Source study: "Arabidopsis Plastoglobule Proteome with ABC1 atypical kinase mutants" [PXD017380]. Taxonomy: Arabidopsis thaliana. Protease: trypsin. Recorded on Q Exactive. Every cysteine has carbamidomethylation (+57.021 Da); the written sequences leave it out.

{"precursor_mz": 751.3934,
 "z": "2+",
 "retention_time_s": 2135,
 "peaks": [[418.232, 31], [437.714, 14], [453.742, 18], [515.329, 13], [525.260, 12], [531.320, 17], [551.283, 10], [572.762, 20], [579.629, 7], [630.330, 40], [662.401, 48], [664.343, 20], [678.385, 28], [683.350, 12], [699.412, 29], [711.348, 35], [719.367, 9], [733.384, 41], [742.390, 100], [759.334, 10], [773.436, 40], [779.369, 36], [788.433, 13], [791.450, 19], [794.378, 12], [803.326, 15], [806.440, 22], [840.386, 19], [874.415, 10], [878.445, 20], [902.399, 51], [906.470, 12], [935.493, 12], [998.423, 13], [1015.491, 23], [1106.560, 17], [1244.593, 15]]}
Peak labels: none made
Interpretation: no confident match